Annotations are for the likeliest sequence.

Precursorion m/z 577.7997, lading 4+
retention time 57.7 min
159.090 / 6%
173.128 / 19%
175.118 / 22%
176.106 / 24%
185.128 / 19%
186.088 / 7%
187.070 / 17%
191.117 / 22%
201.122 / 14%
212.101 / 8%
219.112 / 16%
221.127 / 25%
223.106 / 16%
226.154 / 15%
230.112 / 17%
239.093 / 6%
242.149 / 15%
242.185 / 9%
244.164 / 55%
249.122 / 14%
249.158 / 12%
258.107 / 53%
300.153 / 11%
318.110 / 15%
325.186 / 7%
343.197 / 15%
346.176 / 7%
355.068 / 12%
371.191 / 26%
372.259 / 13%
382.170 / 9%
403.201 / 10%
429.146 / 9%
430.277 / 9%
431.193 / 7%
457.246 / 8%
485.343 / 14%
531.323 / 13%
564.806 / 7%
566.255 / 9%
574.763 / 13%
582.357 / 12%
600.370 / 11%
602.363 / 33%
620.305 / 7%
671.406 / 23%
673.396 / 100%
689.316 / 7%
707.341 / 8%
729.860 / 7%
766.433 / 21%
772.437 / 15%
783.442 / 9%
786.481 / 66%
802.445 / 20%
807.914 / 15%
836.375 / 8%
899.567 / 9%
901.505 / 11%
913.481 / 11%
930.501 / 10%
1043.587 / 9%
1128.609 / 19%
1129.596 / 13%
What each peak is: 221.127 -> a2 | 226.154 -> y2-H2O | 244.164 -> y2 | 249.122 -> b2 | 300.153 -> internal ADL | 318.110 -> internal MAD | 372.259 -> y3 | 431.193 -> internal MADL | 457.246 -> y8-NH3^2 | 485.343 -> y4 | 574.763 -> b10-H2O^2 | 582.357 -> y5-H2O | 600.370 -> y5 | 620.305 -> b5 | 671.406 -> y6 | 689.316 -> b6-H2O | 802.445 -> y7 | 836.375 -> b7 | 913.481 -> y8-NH3 | 930.501 -> y8 | 1043.587 -> y9
Assignment: FTDKQSETQTVLQMADLKPK
Estimated confidence: 0.99
Precursor mass error: -3.6 ppm; Intensity explained: 29%; Bond coverage: 11 of 19; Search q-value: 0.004; Protein: Putative Nitrite oxidoreductase, cytochrome c containing membrane subunit (NITMOv2_3640, A0A0K2GHE3); Protein positions: 162-181

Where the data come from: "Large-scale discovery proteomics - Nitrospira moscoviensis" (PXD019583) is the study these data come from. The sample analysed here came from Nitrospira moscoviensis. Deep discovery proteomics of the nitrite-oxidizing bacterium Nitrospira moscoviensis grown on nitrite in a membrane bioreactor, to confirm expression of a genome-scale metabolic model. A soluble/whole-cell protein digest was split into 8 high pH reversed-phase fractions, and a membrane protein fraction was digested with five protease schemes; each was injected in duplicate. Recorded for this sample: run type: fraction series; strain: M-1; genome: NZ_CP011801.1; material: cells; medium: NOB mineral salts medium with nitrite; setting: membrane bioreactor, steady state; extract: soluble protein fraction, high pH reversed-phase fractionated; fraction: high pH fraction 6. Digestion protease: trypsin. Instrument | Q Exactive.